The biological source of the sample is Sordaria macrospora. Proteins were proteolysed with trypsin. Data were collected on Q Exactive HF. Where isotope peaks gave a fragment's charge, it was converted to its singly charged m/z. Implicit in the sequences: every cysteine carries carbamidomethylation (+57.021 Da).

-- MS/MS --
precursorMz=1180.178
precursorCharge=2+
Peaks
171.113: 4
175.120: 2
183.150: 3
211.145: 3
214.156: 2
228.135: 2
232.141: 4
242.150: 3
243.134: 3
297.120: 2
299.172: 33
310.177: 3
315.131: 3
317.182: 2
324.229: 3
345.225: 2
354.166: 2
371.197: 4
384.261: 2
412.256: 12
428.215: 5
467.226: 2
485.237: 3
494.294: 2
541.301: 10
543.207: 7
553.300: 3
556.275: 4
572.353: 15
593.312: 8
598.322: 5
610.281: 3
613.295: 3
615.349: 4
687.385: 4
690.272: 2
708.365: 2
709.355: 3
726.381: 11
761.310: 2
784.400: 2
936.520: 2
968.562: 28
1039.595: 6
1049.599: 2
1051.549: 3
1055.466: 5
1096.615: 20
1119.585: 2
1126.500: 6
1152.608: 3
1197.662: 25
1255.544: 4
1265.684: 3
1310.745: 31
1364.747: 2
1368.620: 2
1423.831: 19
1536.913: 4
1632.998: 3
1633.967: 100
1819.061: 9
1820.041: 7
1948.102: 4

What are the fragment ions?
171.113 b(2)
175.120 y(1)
183.150 int. PI-CO
211.145 int. PI
214.156 int. QI-CO
228.135 int. VQ
232.141 y(2)
242.150 int. QI
243.134 int. IE
297.120 int. EGQ-H2O
299.172 b(3)
315.131 int. EGQ
324.229 int. PII
345.225 y(3)
371.197 int. QIE
384.261 a(4)
412.256 b(4)
428.215 int. QIEG
541.301 b(5)
572.353 y(5)
598.322 b(6)
687.385 y(6)
708.365 b(7)-H2O
709.355 b(7)-NH3
726.381 b(7)
936.520 b(9)
968.562 y(9)
1039.595 y(10)
1049.599 b(10)
1096.615 y(11)
1197.662 y(12)
1310.745 y(13)
1423.831 y(14)
1536.913 y(15)
1633.967 y(16)
1819.061 y(18)
1948.102 y(19)

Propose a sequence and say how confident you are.
* AVQIEGQPIILTGAPALN(deam)NLLGR, confident, 98%